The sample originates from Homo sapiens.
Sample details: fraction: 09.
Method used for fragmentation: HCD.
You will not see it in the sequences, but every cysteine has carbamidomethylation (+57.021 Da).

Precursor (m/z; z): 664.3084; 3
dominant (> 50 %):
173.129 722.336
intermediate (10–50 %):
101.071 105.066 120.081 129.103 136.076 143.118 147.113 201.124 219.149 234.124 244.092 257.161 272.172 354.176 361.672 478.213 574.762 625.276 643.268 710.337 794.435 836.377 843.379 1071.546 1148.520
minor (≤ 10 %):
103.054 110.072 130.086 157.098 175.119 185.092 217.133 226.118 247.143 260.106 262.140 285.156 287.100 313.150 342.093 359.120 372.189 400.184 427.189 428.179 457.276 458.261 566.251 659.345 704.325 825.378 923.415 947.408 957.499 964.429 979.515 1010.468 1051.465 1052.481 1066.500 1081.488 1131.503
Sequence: SIGGGIDQDPSQNPFSEDK (99%)
Modified residues: none | Theoretical neutral mass: 1989.8916 Da | Error: +5.9 ppm | Cleavages seen: 11 of 18 | Source protein: Tax1-binding protein 3 (TAX1BP3, O14907) | Protein positions: 32-50
What each peak is:
101.07,immonium Q
120.08,immonium F
129.10,y1-H2O
130.09,y1-NH3
147.11,y1
157.10,PS-CO internal
173.13,a2
185.09,PS internal
201.12,b2
244.09,DQ internal
262.14,y2
285.16,IGGG internal
313.15,y5++
354.18,b5-H2O
359.12,DQD internal
361.67,y6++
372.19,b5
428.18,QDPS internal
478.21,y4
566.25,y10-NH3++
574.76,y10++
625.28,y5
704.33,y6-H2O
710.34,b8-H2O
722.34,y6
825.38,b9-H2O
836.38,y7
843.38,b9
923.42,b10-NH3
947.41,y8-NH3
964.43,y8
1051.47,y9
1131.50,y10-NH3
1148.52,y10